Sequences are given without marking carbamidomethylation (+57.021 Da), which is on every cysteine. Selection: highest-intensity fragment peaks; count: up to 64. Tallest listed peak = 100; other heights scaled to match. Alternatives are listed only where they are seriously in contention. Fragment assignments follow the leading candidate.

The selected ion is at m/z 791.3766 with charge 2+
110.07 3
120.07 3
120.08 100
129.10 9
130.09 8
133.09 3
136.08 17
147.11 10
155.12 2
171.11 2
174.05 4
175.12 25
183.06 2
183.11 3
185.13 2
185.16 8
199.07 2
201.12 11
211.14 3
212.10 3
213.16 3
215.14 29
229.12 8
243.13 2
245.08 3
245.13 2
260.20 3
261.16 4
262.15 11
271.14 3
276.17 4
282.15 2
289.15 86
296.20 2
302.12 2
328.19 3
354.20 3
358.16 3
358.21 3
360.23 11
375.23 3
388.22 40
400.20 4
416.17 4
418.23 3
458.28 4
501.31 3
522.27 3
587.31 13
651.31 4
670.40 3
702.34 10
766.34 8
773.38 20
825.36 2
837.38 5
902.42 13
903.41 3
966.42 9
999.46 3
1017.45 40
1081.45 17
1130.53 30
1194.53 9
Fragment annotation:
- y1 +R, 175.12
- y2 +S, 262.15
- y3 +L, 375.23
- y4 +M[+15.9949], 522.27
- y5 +E, 651.31
- y6 +D, 766.34
- y7 +A, 837.38
- y8 +E, 966.42
- y9 +D, 1081.45
- y10 +L, 1194.53
- b2 +[+27.9949]-LF, 289.15
- b3 +V, 388.22
- b4 +L, 501.31
- y2-NH3, 245.13
- y3-NH3, 358.21
- y4-CH4SO, 458.28
- y5-CH4SO, 587.31
- y6-CH4SO, 702.34
- y7-CH4SO, 773.38
- y8-CH4SO, 902.42
- y9-CH4SO, 1017.45
- y10-CH4SO, 1130.53
- b2-H2O, 271.14
- a2, 261.16
- a3, 360.23
- LS-H2O internal, 183.11
- VL-CO internal, 185.16
- LS internal, 201.12
- VL internal, 213.16
- LD internal, 229.12
- DE internal, 245.08
- VLD internal, 328.19
- LDE internal, 358.16
- imm(F), 120.08
Top candidate: [+27.9949]-LFVLDEADEM[+15.9949]LSR - 90%
Monoisotopic mass: 1580.7392 Da
Intensity explained: 78%
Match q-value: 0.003
Neutral mass: 1580.739 Da

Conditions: The study's record names Spodoptera frugiperda and Trichoplusia ni. Peptides were generated by digestion with trypsin. Processing: isotope clusters collapsed and converted to charge 1; other peaks left as measured.